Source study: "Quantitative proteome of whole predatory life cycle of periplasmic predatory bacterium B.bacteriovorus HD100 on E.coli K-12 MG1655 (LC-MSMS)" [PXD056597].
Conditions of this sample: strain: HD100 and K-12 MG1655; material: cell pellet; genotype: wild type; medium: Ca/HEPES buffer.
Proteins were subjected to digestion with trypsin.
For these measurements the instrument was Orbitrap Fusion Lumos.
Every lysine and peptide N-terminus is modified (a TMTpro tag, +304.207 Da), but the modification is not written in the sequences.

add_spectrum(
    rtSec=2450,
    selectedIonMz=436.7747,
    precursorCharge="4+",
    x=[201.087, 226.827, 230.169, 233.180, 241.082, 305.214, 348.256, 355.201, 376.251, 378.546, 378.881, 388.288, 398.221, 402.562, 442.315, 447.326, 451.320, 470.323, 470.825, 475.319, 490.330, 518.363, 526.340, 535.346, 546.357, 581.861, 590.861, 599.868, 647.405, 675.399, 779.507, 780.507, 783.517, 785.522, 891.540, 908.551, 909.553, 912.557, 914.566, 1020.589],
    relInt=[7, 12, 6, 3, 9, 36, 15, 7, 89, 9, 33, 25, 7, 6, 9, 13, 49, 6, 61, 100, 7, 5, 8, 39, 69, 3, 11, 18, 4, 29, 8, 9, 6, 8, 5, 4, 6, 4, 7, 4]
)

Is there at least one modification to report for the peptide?
None to report.

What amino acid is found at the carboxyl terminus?
Lysine [K].

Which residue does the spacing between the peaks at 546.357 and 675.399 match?
Difference 129.042, in line with glutamate (E) (residue mass 129.043).

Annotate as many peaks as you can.
ion	m/z
y1 +K	451.320
y2²⁺ +K	442.315
y3²⁺ +G	470.825
y4²⁺ +E	535.346
y5²⁺ +E	599.868
b1 +A	376.251
b2 +V	475.319
b3 +A	546.357
b4 +E	675.399
y4-H2O²⁺	526.340
y5-H2O²⁺	590.861
a1	348.256
a2	447.326
a3	518.363
a4	647.405
internal AE	201.087
internal GK	490.330
cleaved tag	305.214

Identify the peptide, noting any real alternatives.
1. AVAEEGKK [confident]

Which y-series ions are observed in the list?
y1, y2, y3, y4 and y5.

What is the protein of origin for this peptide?
Disulfide interchange protein (Bd0789, Q6MPQ8), residues 67 to 74.

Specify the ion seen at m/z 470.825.
The peak at m/z 470.825 is assigned to y3²⁺, which represents the last 3 residues (GKK), charge 2+.

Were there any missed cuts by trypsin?
1, namely after K7.